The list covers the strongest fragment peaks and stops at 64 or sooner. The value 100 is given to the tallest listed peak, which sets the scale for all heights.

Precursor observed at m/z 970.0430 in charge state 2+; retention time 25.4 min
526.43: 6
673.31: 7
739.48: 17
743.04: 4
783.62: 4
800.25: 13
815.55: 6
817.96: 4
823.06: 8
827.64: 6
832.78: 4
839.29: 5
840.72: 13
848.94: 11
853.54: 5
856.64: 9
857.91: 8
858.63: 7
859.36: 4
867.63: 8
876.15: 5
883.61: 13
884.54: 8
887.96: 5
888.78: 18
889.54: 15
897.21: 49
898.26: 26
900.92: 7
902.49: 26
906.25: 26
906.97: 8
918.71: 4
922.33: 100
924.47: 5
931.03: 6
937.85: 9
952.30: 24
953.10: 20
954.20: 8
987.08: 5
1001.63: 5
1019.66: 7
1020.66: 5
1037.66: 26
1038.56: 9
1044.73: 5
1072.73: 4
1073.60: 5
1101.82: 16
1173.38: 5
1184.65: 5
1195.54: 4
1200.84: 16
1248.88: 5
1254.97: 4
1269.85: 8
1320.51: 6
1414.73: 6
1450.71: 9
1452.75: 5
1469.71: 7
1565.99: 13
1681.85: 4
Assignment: KVINAFNDGLKHLDNLK [0.99]
Elemental formula: C87H143N25O25; Cleavages seen: 12 of 16; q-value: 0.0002; Measured neutral mass: 1938.071 Da
Identified fragments: 526.43: b(5); 673.31: b(6); 739.48: y(6); 743.04: y(13)(2+); 800.25: y(14)(2+); 840.72: b(15)(2+); 856.64: y(15)(2+); 867.63: y(7); 897.21: b(16)(2+) or y(16)-18(2+); 902.49: b(8); 906.25: y(16)(2+); 1019.66: y(9)-18; 1037.66: y(9); 1038.56: y(9) 13C; 1044.73: a(10); 1072.73: b(10); 1200.84: b(11); 1450.71: b(13); 1565.99: b(14)

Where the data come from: The analysed material came from Rattus norvegicus. Experimental condition: strain: Brown Norway; material: retina. The protein sample was treated with trypsin for digestion. Analysis was carried out on LTQ Orbitrap Velos. Expect fragment mass errors of up to 0.5 m/z.